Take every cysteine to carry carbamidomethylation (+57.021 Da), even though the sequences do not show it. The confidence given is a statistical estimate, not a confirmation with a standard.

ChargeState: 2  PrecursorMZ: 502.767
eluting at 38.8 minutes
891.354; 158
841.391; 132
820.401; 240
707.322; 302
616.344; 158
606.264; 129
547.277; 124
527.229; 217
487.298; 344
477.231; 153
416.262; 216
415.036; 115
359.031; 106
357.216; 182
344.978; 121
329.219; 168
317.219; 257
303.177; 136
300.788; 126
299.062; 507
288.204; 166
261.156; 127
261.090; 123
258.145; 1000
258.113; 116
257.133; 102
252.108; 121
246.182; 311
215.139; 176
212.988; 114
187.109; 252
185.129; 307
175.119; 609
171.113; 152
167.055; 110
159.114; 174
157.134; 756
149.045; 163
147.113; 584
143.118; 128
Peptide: AILTESENK
Conf.: confident, 99%
Modifications: none | Molecular formula: C42H73N11O17 | Calculated monoisotopic mass: 1003.5186 Da | Intensity explained: 27% | Protein's organism: Rattus norvegicus | Residues whose order the peaks leave open: A1-I2, T4-E5, S6-E7
Fragment annotation:
147.11  y1+
157.13  a2+
185.13  b2+
261.16  y2+
477.23  y4+
707.32  y6+
820.40  y7+
841.39  b8-NH3+

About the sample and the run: Sample from Rattus norvegicus. Sample details: strain: Sprague-Dawley; material: liver; treatment: disulfiram; dose: 100 mg/kg body weight; medium: standard diet; time: 12 weeks. Protein digestion was performed with trypsin. Instrument and fragmentation method: Q Exactive, HCD.